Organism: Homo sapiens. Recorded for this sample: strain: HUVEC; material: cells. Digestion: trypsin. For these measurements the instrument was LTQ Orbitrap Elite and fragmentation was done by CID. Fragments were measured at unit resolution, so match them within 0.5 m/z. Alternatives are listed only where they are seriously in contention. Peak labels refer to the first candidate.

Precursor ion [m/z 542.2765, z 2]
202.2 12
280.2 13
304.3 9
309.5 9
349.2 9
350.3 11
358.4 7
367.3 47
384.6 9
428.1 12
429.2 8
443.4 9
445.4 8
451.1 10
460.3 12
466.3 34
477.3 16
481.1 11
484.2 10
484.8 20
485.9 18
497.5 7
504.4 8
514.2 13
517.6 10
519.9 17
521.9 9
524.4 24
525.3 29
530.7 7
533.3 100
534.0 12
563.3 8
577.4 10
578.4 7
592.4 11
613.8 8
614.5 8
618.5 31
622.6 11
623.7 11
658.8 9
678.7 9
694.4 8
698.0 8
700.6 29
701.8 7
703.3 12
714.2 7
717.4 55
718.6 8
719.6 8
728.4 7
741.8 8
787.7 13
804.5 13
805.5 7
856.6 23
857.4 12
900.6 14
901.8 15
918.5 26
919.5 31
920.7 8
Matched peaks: y2 at 280.2; y3 at 367.3; y4 at 466.3; y6 at 694.4; y7 at 857.4; b4 at 504.4; b5 at 618.5; b6 at 717.4; b7 at 804.5; b8 at 918.5; y3-H2O at 349.2; y5-NH3 at 563.3; b8-H2O at 900.6; prec-H2O²⁺ at 533.3; b6 isotope at 718.6; b7 isotope at 805.5
Sequence: LLYNNVSNF 0.99
Modifications: none | Formula: C50H74N12O15 | Precursor mass error: -1.1 ppm | Explained intensity: 40% | Backbone bonds with an ion: 7 of 8 | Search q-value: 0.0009 | Source protein: Clathrin heavy chain 1 (CLTC, Q00610) | Residues: 1216-1224 | Taxon: Homo sapiens | Measured neutral mass: 1082.538 Da | Order not fixed by the main ion series: none